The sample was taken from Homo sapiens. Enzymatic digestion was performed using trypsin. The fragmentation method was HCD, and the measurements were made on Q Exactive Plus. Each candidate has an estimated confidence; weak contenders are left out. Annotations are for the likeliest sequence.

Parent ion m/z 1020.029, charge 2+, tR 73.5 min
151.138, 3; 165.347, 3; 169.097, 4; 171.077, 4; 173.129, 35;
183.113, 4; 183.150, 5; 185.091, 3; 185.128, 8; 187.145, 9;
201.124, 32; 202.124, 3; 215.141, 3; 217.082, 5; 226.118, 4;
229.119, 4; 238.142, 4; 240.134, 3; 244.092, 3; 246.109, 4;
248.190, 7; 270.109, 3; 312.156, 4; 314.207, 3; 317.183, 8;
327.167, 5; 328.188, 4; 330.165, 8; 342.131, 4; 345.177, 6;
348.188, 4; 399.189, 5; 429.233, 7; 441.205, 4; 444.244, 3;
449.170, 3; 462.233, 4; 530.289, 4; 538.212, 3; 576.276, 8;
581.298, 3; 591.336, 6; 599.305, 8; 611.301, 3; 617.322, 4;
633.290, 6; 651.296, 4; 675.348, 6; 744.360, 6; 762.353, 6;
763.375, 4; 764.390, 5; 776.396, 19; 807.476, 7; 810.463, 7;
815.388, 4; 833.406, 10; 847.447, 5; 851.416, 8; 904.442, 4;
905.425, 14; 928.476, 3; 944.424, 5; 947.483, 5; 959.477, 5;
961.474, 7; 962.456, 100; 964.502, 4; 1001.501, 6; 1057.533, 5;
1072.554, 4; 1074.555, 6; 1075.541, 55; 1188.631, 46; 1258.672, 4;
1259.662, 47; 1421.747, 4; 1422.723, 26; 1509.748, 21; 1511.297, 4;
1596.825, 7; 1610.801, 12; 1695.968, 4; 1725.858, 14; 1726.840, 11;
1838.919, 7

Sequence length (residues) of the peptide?
The peptide has 18 residues.

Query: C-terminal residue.
R, that is, arginine.

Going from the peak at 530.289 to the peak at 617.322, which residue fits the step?
Gap 87.033: serine (S), residue mass 87.032.

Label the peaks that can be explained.
185.128 y1; 348.188 y2; 462.233 y3; 576.276 y4; 675.348 y5; 776.396 y6; 905.425 y7; 962.456 y8; 1075.541 y9; 1188.631 y10; 1259.662 y11; 1422.723 y12; 1509.748 y13; 1610.801 y14; 1725.858 y15; 1838.919 y16; 201.124 b2; 314.207 b3; 429.233 b4; 530.289 b5; 617.322 b6; 851.416 b8; 964.502 b9; 1057.533 y9-H2O; 183.113 b2-H2O; 599.305 b6-H2O; 762.353 b7-H2O; 833.406 b8-H2O; 173.129 a2; 217.082 internal DT; 229.119 internal LD; 312.156 internal LDT-H2O; 328.188 internal VLD; 330.165 internal LDT

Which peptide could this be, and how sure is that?
TVLDTSYALIGETVNNYR[Label:13C(6)15N(4)] 0.90

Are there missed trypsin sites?
Missed cleavages: none.

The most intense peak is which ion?
What appears at m/z 962.456 is y8, namely the last 8 residues (GETVNNYR), charge 1+.